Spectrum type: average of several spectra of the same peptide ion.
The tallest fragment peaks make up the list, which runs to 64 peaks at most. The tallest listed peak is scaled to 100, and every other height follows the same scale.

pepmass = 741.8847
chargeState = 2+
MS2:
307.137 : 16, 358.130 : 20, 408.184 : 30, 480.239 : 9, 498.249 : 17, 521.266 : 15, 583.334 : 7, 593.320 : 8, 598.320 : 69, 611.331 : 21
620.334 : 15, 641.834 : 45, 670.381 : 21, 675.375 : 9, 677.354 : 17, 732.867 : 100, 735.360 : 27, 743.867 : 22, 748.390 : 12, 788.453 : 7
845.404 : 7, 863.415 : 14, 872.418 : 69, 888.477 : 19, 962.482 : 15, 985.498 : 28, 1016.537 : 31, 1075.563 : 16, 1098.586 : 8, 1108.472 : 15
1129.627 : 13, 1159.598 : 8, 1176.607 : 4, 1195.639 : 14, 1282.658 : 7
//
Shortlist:
  EASPLLHDVITC[Carbamidomethyl]K, very high
Molecular formula: C64H107N17O21S
Share of listed intensity explained: 79%
Order not fixed by the main ion series: C12-K13
Labelled peaks:
307.137 y2
408.184 y3
480.239 b5-H2O
498.249 b5
521.266 y4
583.334 a6
593.320 b6-H2O
598.320 y10 2+
611.331 b6
620.334 y5
641.834 y11 2+
675.375 internal PLLHDV
677.354 y12 2+
732.867 p-H2O 2+
735.360 y6
748.390 b7
845.404 b8-H2O
863.415 b8
872.418 y7
962.482 b9
985.498 y8
1075.563 b10
1098.586 y9
1176.607 b11
1195.639 y10
1282.658 y11

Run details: Sample: Zea mays. MS/MS fragmentation: CID.